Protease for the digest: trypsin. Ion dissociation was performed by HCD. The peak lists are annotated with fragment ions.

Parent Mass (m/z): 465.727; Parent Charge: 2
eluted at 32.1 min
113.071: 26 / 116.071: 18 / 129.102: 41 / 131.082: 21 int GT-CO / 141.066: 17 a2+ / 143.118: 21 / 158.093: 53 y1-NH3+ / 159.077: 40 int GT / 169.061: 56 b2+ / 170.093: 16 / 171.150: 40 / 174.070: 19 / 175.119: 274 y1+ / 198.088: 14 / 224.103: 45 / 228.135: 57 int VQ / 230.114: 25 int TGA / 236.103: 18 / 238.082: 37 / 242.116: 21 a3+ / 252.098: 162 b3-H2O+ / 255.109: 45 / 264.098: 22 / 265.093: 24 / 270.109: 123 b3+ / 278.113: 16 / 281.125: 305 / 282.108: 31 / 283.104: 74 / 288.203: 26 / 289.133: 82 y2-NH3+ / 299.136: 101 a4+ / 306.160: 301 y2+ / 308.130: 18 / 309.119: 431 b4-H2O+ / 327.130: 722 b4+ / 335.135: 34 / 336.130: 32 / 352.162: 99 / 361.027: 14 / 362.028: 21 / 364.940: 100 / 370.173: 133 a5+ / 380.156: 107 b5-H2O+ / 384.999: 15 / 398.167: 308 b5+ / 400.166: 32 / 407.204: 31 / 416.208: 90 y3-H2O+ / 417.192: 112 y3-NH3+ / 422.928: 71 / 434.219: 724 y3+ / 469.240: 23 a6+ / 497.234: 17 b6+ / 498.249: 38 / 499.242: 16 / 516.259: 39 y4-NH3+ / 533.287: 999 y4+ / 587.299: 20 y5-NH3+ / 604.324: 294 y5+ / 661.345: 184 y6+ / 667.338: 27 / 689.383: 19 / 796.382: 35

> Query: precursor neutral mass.
In daltons, 929.439, from (m/z − 1.00728) × 2.

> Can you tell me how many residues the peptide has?
Peptide length = 9 residues.

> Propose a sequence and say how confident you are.
* (-17.03)-QGTGAVQMR, probability 99%

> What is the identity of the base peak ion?
m/z 533.287 represents y4+, namely the last 4 residues (VQMR), charge 1+.

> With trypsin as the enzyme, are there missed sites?
It has none.